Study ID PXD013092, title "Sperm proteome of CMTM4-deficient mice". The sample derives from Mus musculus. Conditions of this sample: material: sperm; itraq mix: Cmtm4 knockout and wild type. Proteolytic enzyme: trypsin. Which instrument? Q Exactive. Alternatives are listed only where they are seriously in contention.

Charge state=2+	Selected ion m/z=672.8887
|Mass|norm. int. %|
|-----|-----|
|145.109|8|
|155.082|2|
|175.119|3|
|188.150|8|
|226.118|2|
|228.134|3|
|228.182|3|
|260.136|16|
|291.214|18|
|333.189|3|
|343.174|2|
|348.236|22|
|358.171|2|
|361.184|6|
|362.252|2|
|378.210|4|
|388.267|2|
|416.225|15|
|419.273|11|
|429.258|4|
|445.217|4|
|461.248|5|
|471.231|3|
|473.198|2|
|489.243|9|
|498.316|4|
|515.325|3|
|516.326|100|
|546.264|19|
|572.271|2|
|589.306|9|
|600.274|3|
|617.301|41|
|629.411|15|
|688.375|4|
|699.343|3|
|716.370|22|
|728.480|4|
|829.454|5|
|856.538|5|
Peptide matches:
* [iTRAQ4plex]-DTQGAVIPAGK[iTRAQ4plex] | 99%
Monoisotopic mass: 1343.7652 Da
Cleavages seen: 10 of 10
Observed mass: 1343.763 Da
Residues whose order the peaks leave open: none
Identified fragments:
145.11 tag ion
226.12 PAG internal
228.13 GAV internal
260.14 b1+
291.21 y1+
333.19 a2+
343.17 b2-H2O+
348.24 y2+
358.17 TQGA internal
361.18 b2+
419.27 y3+
461.25 a3+
471.23 b3-H2O+
489.24 b3+
498.32 y4-H2O+
516.33 y4+
546.26 b4+
589.31 a5+
600.27 b5-NH3+
617.30 b5+
629.41 y5+
688.38 a6+
699.34 b6-NH3+
716.37 b6+
728.48 y6+
829.45 b7+
856.54 y8+